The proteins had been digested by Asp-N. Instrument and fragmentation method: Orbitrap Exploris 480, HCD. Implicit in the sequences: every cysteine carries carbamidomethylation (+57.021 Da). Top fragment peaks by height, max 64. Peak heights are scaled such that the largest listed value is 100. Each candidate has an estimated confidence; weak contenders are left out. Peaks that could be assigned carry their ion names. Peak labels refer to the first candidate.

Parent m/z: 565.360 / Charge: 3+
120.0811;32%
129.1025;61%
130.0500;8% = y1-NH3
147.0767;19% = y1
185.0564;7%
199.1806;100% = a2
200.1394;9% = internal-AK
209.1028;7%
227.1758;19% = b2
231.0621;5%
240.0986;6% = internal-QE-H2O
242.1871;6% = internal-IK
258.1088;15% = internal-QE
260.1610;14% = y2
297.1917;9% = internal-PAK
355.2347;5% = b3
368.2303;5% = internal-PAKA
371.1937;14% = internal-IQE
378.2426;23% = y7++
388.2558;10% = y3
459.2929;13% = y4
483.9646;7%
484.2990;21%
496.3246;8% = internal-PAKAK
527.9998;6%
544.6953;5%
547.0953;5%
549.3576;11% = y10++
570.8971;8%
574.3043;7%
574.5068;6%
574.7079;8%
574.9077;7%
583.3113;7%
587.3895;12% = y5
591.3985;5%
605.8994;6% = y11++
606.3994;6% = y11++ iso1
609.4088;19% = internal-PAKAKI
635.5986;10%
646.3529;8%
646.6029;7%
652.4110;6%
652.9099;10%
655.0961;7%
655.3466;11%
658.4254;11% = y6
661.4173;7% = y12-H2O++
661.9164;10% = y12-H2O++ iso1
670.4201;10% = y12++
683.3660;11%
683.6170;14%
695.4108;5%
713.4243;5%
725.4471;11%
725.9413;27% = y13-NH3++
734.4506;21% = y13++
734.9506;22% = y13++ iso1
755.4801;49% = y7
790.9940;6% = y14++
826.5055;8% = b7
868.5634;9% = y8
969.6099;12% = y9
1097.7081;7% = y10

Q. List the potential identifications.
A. LIQEIKTLPAKAKIQ, almost certain, 99%